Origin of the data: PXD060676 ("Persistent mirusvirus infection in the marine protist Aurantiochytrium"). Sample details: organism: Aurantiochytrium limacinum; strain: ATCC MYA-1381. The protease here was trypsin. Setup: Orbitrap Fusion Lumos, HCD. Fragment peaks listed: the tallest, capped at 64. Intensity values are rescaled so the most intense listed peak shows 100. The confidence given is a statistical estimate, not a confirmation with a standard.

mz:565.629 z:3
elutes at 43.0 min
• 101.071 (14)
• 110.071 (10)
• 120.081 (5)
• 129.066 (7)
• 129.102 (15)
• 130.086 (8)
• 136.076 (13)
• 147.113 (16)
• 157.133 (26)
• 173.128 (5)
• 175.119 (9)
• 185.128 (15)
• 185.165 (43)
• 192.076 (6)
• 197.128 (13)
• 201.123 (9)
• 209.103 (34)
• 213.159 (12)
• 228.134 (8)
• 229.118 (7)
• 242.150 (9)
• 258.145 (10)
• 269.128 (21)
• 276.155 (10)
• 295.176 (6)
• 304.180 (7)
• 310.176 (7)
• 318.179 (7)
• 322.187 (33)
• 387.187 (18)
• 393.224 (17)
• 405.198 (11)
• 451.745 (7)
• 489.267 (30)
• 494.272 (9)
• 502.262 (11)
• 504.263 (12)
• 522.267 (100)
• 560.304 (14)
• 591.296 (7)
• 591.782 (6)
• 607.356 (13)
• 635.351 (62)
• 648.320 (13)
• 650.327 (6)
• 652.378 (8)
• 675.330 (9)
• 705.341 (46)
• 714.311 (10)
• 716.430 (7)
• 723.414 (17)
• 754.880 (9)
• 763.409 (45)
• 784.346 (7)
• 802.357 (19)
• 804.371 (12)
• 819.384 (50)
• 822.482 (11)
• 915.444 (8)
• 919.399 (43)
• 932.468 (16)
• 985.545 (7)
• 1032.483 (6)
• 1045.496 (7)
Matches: unknown
Observed mass: 1693.865 Da